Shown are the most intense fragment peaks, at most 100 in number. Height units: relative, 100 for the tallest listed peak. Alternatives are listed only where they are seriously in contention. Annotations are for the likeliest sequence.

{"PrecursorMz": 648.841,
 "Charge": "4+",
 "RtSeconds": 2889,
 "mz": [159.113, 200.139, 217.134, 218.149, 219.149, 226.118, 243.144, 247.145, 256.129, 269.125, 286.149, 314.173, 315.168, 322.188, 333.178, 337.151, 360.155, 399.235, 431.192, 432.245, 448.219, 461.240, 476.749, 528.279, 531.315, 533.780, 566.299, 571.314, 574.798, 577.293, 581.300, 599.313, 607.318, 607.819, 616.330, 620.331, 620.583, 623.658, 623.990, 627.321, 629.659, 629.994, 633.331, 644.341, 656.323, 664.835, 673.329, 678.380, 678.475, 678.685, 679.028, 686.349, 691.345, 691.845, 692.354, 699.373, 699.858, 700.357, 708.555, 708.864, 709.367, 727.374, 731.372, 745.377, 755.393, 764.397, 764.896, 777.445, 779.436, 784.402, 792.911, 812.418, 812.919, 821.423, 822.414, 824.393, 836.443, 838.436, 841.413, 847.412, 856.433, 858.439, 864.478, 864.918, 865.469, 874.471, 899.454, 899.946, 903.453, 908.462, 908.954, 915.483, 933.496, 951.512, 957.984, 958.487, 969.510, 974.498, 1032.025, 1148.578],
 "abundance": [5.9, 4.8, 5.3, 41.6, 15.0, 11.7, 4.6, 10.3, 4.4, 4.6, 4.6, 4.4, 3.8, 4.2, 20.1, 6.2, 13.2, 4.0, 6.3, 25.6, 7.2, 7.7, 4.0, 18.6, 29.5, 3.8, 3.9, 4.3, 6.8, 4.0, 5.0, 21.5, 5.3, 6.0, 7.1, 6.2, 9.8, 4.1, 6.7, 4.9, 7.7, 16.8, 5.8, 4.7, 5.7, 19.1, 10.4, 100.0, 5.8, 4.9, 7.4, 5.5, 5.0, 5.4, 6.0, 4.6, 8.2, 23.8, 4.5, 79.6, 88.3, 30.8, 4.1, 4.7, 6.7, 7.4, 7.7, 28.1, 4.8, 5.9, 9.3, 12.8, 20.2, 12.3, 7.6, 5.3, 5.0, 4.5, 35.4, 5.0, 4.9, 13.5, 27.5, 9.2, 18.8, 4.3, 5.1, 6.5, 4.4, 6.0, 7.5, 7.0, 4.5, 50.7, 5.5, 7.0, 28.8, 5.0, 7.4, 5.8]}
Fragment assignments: 218.149 y2 +AK, 333.178 y3 +D, 432.245 y4 +V, 531.315 y5 +V, 678.380 y6 +F, 777.445 y7 +V, 864.478 y8 +S, 951.512 y9 +S, 812.418 y14++, 933.496 y16++ +NK, 286.149 b2 +ER, 399.235 b3 +I, 528.279 b4 +E, 599.313 b5 +A, 727.374 b6 +Q, 841.413 b7 +N, 969.510 b8 +K, 533.780 b9++ +P, 607.318 b10++ +F, 664.835 b11++ +D, 700.357 b12++ +A, 821.423 b13++ +K[GG], 908.462 b15++ +SS, 957.984 b16++ +V, 200.139 y2-H2O, 315.168 y3-H2O, 755.393 y13-NH3++, 269.125 b2-NH3, 256.129 b4-NH3++, 581.300 b5-H2O, 709.367 b6-H2O, 824.393 b7-NH3, 476.749 b8-NH3++, 656.323 b11-NH3++, 691.345 b12-H2O++, 691.845 b12-NH3++, 812.919 b13-NH3++, 856.433 b14-NH3++, 899.454 b15-H2O++, 899.946 b15-NH3++, 699.373 a6, 644.341 precursor-H2O++++, 219.149 internal-VF-CO, 243.144 internal-NK, 247.145 internal-VF, 314.173 internal-IEA, 360.155 internal-PFD, 431.192 internal-PFDA, 461.240 internal-FVVD, 673.329 internal-PFDAK[GG], 607.819 b10++ 13C, 958.487 b16++ 13C
Putative peptide: ERIEAQNKPFDAK[GG]SSVFVVDAK 99%
PTMs: a diglycine remnant of ubiquitin on K13; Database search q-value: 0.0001; Neutral mass: 2591.335 Da; Order taken from the database: E1-R2, A21-K22

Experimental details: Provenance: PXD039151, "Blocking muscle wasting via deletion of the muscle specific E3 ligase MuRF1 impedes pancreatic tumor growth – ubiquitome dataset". Biological source: Mus musculus. Experimental condition: material: tibialis anterior muscle (pooled); extract: diGly (K-ε-GG) ubiquitin remnant peptide enrichment. For digestion, trypsin was used. Acquired on Orbitrap Fusion Lumos with HCD.